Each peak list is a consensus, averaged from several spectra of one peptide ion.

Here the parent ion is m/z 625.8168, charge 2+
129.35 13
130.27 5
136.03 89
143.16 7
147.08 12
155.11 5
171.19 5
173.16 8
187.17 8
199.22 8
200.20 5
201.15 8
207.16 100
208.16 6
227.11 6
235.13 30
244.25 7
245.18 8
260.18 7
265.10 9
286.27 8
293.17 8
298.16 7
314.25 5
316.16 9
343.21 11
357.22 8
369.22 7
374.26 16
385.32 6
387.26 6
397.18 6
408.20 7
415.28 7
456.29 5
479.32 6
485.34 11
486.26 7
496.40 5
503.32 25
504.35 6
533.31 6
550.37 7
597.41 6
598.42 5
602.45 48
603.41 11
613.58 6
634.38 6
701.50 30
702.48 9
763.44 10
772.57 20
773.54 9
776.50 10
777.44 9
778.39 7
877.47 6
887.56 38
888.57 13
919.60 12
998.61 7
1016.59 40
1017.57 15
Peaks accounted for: {"a2": 207.16, "imm(Y)": 136.03, "y5": 602.45, "y9": 1016.59, "y8": 887.56, "y6": 701.50, "b2": 235.13, "y4": 503.32, "y7": 772.57, "y3": 374.26, "y9 isotope": 1017.57, "y8 isotope": 888.57, "y1": 147.08, "y5 isotope": 603.41, "y4-H2O": 485.34, "y6 isotope": 702.48, "y7 isotope": 773.54, "y3-NH3": 357.22, "b5": 550.37, "y9-H2O": 998.61, "y2": 260.18, "y4 isotope": 504.35, "b8": 877.47, "b4": 479.32}
Best match: AYEDAVVENIK
ID confidence: 99%
Not ruled out: -
Modified residues: none
Monoisotopic mass: 1249.6190 Da
Intensity explained: 66%
Backbone bonds with an ion: 9 of 10
Order taken from the database: A1-Y2

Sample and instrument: Species of origin: Zea mays. Acquired with HCD fragmentation. MS2 resolution: low (0.5 m/z tolerance).